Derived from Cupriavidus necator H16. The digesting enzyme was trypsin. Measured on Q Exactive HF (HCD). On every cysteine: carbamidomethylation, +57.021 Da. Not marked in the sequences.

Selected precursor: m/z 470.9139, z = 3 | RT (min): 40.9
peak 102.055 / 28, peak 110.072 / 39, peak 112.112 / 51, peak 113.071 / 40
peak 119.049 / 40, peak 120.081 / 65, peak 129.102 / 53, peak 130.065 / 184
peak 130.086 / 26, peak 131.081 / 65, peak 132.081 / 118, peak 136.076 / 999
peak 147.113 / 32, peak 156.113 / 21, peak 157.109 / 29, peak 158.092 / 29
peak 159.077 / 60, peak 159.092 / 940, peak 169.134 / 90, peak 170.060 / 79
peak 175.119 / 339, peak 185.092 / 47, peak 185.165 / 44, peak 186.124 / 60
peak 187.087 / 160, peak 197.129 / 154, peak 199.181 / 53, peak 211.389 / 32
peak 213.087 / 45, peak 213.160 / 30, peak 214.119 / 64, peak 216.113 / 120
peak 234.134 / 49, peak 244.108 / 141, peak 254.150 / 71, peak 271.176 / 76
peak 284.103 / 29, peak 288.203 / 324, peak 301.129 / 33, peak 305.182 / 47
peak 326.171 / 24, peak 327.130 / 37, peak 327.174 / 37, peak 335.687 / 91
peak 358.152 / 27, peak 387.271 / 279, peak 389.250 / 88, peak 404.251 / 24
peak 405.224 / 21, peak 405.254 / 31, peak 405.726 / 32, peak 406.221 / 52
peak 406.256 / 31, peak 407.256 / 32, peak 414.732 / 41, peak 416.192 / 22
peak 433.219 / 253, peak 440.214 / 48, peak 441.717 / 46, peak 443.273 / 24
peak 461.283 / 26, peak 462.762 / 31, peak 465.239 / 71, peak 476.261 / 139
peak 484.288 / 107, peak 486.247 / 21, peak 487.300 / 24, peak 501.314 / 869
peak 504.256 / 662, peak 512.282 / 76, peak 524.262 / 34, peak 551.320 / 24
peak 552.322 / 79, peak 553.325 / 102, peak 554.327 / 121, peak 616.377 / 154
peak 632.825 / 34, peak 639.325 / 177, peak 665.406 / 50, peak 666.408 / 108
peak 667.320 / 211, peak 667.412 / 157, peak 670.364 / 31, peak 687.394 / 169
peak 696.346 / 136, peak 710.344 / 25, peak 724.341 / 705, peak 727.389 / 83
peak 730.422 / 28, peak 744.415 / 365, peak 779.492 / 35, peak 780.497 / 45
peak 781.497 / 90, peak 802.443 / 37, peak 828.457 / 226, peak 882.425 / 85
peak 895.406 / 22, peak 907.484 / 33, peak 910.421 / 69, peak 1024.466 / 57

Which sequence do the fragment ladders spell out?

The precursor sits at m/z 470.9139 with charge 3+, so the neutral mass is 1409.720 Da.

Reading the y ions from the C-terminus, with water plus a proton (19.018) as the start:
y1 175.119: +156.101 = R
y2 288.203: +113.084 = L/I
y3 387.271: +99.068 = V
y4 501.314: +114.043 = N
y5 687.394: +186.080 = W
y6 744.415: +57.021 = G
y7 907.484: +163.069 = Y
The last y ion falls 503.24 short of MH+, which corresponds to an unread stretch

For the b series, read from the N-terminus and start from a proton (1.007):
b 433.219: +432.212 = an unread stretch
b 504.256: +71.037 = A
b 667.320: +163.064 = Y
b 724.341: +57.021 = G
b 910.421: +186.080 = W
b 1024.466: +114.045 = N
Remainder from the last b ion to MH+ minus water: 368.25 = an unread stretch

Putting the steps together: [432.212]AYGWNVLR. This is not a full sequence. Any L could be I.

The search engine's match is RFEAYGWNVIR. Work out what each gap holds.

Gap 432.212 -> RFE (432.212)
Total: 1409.720 Da calculated, 1409.720 Da from the precursor.

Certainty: 0.99
Labelled peaks: 102.055 is immonium E, 120.081 is immonium F, 136.076 is immonium Y, 157.109 is y1-H2O, 158.092 is y1-NH3, 159.092 is immonium W, 175.119 is y1, 185.165 is VI-CO internal, 186.124 is NV-CO internal, 213.160 is VI internal, 214.119 is NV internal, 216.113 is GW-CO internal, 244.108 is GW internal, 271.176 is y2-NH3, 288.203 is y2, 301.129 is WN internal, 335.687 is y5-NH3++, 358.152 is GWN internal, 387.271 is y3, 405.224 is a3, 416.192 is b3-NH3, 433.219 is b3, 465.239 is p-NH3+++, 476.261 is a4, 484.288 is y4-NH3, 486.247 is b4-H2O, 501.314 is y4, 504.256 is b4, 639.325 is a5, 667.320 is b5, 670.364 is y5-NH3, 687.394 is y5, 696.346 is a6, 724.341 is b6, 727.389 is y6-NH3, 744.415 is y6, 882.425 is a7, 907.484 is y7, 910.421 is b7, 1024.466 is b8